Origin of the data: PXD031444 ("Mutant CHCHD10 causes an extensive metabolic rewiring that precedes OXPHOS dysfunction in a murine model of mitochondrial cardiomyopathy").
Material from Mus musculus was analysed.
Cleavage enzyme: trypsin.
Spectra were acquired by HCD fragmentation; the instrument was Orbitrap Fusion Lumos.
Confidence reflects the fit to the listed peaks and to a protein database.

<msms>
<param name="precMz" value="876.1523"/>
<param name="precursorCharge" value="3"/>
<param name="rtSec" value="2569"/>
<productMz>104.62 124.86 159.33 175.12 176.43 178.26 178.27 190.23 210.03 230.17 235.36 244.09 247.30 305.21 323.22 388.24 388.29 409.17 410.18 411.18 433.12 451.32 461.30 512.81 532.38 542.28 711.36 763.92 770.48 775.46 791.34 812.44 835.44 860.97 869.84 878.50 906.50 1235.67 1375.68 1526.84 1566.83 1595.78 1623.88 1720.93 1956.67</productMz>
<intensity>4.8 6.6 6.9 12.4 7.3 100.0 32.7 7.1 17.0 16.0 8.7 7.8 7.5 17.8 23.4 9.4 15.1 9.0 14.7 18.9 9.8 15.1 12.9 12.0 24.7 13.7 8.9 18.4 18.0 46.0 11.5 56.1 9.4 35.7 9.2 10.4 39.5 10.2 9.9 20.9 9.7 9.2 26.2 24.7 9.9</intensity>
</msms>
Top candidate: VK(+304.21)QDMPPPGGYGPIDYK(+304.21)R
Confidence: 90%
Theoretical neutral mass: 2625.4234 Da; Error: +4.4 ppm
Interpreted peaks:
| m/z | ion |
|---|---|
| 175.12 | y1 |
| 244.09 | QD internal |
| 305.21 | cleaved tag |
| 388.24 | b4^2 |
| 532.38 | b2 |
| 763.92 | y11^2 |
| 770.48 | y3 |
| 775.46 | b4 |
| 812.44 | y12^2 |
| 860.97 | y13^2 |
| 878.50 | a5 |
| 906.50 | b5 |
| 1526.84 | y11 |
| 1623.88 | y12 |
| 1720.93 | y13 |